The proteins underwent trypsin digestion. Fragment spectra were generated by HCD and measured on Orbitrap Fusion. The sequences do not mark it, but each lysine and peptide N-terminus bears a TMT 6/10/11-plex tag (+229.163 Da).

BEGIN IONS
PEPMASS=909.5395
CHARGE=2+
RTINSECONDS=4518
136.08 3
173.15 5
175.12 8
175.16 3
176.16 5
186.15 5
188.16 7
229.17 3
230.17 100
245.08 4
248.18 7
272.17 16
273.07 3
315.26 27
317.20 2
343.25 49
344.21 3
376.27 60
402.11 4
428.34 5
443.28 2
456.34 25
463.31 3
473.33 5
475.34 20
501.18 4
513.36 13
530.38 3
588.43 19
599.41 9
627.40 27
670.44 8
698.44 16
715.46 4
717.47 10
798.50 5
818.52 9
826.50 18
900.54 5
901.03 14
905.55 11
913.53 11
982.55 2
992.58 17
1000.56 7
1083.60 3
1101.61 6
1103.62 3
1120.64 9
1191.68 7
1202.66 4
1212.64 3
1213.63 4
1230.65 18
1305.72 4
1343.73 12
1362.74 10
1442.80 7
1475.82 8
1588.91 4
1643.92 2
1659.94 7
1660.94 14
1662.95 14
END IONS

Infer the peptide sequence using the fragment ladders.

The precursor appears at m/z 909.5395 with charge 2+; its neutral mass is 1817.064 Da.

With water plus a proton (19.018) as the starting point, the y ladder from the C-terminus reads:
y1 376.27: +357.25 = K(+229.16)
y2 475.34: +99.07 = V
y3 588.43: +113.09 = L/I
y4 717.47: +129.04 = E
y5 818.52: +101.05 = T
y6 905.55: +87.03 = S
y7 992.58: +87.03 = S
y8 1120.64: +128.06 = Q
y9 1191.68: +71.04 = A
y10 1305.72: +114.04 = N
y11 1362.74: +57.02 = G
y12 1475.82: +113.08 = L/I
End of the y ladder to MH+: 342.25 = L/I with the terminal +229.16

In the b series, reading runs from the N-terminus and begins at a proton (1.007):
b1 343.25: +342.24 = L/I with the terminal +229.16
b2 456.34: +113.09 = L/I
b3 513.36: +57.02 = G
b4 627.40: +114.04 = N
b5 698.44: +71.04 = A
b6 826.50: +128.06 = Q
b7 913.53: +87.03 = S
b8 1000.56: +87.03 = S
b9 1101.61: +101.05 = T
b10 1230.65: +129.04 = E
b11 1343.73: +113.08 = L/I
b12 1442.80: +99.07 = V
MH+ less water exceeds the last b ion by 357.26, corresponding to K(+229.16)

Peptide matched to the spectrum: LLGNAQSSTELVK, computed mass 1817.066 Da. Caveat: nothing in these steps tells L from I.

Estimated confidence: high
Identified fragments:
376.27  y1
475.34  y2
588.43  y3
717.47  y4
818.52  y5
905.55  y6
992.58  y7
1120.64  y8
1191.68  y9
1305.72  y10
1362.74  y11
1475.82  y12
343.25  b1
456.34  b2
513.36  b3
627.40  b4
698.44  b5
826.50  b6
913.53  b7
1000.56  b8
1101.61  b9
1230.65  b10
1343.73  b11
1442.80  b12
1103.62  y8-NH3
982.55  b8-H2O
1083.60  b9-H2O
1212.64  b10-H2O
1213.63  b10-NH3
315.26  a1
428.34  a2
599.41  a4
670.44  a5
798.50  a6
1202.66  a10
900.54  parent-H2O++
901.03  parent-NH3++
230.17  intact tag